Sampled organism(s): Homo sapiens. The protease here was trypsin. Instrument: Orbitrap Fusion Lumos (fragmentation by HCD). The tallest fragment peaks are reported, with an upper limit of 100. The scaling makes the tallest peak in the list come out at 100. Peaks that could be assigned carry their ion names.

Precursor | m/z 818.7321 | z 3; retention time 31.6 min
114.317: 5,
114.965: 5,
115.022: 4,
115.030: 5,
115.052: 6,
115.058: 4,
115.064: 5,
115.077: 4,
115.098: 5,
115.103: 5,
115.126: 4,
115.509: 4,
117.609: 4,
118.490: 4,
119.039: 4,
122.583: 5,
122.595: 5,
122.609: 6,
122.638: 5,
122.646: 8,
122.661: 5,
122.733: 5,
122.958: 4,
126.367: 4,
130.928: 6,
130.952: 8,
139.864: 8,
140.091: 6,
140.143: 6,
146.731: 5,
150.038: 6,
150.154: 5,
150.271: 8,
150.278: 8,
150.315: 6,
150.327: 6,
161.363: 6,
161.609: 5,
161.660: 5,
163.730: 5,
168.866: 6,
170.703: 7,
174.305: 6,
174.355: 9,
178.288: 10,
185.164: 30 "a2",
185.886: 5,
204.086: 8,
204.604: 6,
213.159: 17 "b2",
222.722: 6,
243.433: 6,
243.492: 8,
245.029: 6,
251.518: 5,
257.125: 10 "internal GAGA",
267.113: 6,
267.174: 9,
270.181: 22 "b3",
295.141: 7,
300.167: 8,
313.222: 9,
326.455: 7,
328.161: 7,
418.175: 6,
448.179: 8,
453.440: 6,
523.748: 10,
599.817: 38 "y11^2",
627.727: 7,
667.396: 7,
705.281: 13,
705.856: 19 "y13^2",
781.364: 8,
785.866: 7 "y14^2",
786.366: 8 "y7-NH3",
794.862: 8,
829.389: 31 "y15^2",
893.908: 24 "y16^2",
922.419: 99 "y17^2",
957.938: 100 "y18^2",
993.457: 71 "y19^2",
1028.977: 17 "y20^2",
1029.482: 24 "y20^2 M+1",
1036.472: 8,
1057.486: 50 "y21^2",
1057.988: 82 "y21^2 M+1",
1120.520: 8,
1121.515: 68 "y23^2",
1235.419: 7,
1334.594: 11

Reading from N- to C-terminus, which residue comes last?
Arginine (R).

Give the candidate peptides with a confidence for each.
LVGAGAAAGESC(cam)PDAPRAPQTSSQR, 99%